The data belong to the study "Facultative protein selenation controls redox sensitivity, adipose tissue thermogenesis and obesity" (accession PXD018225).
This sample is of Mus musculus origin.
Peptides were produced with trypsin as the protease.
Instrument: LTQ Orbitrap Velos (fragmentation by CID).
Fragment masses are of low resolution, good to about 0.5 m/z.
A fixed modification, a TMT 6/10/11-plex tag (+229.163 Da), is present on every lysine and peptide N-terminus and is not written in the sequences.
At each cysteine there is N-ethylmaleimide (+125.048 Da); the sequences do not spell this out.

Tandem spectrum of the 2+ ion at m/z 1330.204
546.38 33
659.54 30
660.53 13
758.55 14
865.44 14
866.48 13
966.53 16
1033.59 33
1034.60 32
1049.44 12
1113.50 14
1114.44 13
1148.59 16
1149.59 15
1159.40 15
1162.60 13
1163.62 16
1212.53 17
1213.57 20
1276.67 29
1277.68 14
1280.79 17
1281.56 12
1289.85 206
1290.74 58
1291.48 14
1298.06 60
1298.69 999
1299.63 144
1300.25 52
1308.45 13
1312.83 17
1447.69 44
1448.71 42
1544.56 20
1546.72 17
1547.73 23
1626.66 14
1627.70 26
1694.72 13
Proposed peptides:
1. LTGSYNTM[Oxidation]VGNNEGSMVLGLK, probability 90%
Chemical formula: C108[13C]8H193N27[15N]2O37S2
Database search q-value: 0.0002
From protein: Sorting and assembly machinery component 50 homolog (Samm50, Q8BGH2)
Position in protein: 128-148
Stretches of unproven order: L1-N6, T7-M8, G10-N11, G14-V17, G19-K21
Assignments:
546.38: y3
659.54: y4
1033.59: y8
1162.60: y9
1276.67: y10
1447.69: y12
865.44: b6
1113.50: b8
1212.53: b9
660.53: y4 13C
1277.68: y10 13C
1448.71: y12 13C